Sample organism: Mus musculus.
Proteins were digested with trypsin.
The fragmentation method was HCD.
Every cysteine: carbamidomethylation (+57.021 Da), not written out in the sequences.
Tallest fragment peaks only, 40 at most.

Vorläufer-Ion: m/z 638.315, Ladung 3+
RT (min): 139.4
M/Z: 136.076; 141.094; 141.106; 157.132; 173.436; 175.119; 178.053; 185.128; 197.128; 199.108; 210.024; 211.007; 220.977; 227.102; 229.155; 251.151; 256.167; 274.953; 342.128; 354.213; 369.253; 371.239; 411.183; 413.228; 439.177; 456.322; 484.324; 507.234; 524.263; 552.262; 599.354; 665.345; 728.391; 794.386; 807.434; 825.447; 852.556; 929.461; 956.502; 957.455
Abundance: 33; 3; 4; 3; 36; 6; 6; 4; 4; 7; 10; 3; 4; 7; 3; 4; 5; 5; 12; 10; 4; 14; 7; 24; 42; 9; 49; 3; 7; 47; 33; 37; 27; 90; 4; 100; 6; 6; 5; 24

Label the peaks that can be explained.
  175.119 y1
  371.239 y3
  484.324 y4
  599.354 y5
  728.391 y6
  825.447 y7
  413.228 y7++
  956.502 y8
  439.177 b3
  552.262 b4
  665.345 b5
  794.386 b6
  957.455 b7
  354.213 y3-NH3
  807.434 y7-H2O
  411.183 a3
  524.263 a4
  929.461 a7
  197.128 internal PV
  199.108 internal PE-CO
  227.102 internal PE
  251.151 internal HL
  342.128 internal PED
  136.076 Y immonium

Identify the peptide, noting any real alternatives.
[Acetyl]-MQHLLEYMPEDLPVR
Probability correct: 99%

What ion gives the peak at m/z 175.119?
m/z 175.119 corresponds to y1, i.e. the last residue (R), charge 1+.

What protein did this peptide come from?
X-linked retinitis pigmentosa GTPase regulator-interacting protein 1 (Rpgrip1, Q9EPQ2), residues 1 to 15.

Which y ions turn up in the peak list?
y1, y3, y4, y5, y6, y7 and y8.

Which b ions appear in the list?
b3, b4, b5, b6 and b7.